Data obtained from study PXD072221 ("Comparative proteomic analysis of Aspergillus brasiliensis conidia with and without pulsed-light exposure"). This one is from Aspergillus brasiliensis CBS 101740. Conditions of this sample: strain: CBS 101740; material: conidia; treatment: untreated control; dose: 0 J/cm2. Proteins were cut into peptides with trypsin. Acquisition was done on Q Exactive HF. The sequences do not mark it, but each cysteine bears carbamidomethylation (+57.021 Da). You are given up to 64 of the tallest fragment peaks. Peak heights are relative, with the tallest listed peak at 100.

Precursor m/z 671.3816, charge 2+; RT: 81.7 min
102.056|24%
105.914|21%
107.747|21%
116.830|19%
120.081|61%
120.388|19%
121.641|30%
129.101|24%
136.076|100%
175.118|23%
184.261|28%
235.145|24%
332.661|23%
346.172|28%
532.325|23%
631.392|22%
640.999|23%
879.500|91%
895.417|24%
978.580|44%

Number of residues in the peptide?
Its length is 11 residues.

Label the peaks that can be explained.
175.12 [y(1) +R], 532.33 [y(4) +LFP], 631.39 [y(5) +V], 879.50 [y(7) +TF], 978.58 [y(8) +V], 346.17 [b(3)-H2O], 120.08 [immonium F], 136.08 [immonium Y]

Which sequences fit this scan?
ISYVTFVLFPR (0.99)